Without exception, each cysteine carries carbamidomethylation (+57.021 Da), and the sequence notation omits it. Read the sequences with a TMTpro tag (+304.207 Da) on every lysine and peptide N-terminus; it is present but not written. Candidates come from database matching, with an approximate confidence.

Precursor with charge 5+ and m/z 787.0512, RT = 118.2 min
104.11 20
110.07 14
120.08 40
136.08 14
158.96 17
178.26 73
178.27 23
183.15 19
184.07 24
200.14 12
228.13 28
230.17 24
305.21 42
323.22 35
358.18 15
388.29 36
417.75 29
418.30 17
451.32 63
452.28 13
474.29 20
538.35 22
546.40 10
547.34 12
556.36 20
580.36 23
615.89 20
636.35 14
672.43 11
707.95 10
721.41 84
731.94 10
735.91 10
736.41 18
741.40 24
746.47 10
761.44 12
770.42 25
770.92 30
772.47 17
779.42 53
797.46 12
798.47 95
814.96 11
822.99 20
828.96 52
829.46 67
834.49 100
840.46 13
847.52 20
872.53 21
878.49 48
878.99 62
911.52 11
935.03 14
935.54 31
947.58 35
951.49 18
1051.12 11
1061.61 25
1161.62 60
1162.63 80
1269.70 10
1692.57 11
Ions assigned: 451.32 (y1) | 538.35 (y2) | 798.47 (y4) | 615.89 (y5^2) | 672.43 (y6^2) | 707.95 (y7^2) | 772.47 (y8^2) | 822.99 (y9^2) | 872.53 (y10^2) | 1051.12 (y13^2) | 721.41 (b4) | 834.49 (b5) | 947.58 (b6) | 1061.61 (b7) | 228.13 (internal GIG) | 358.18 (internal PLM[Oxidation]) | 746.47 (internal EALK) | 136.08 (imm Y) | 305.21 (intact tag)
What it could be:
* SITDIINIGIGGSDLGPLM[Oxidation]VTEALKPYSK (98%)
Modified residues: oxidation on M19 | Calculated mass: 3930.2209 Da | Error: -0.3 ppm | Explained intensity: 35% | Cleavages seen: 14 of 28 | Neutral mass: 3930.220 Da

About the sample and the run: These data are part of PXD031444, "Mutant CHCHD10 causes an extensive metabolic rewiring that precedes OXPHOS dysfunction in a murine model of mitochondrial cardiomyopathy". Source organism: Mus musculus. Conditions of this sample: material: heart. Protein cleavage by trypsin. Instrument: Orbitrap Fusion Lumos (fragmentation by HCD).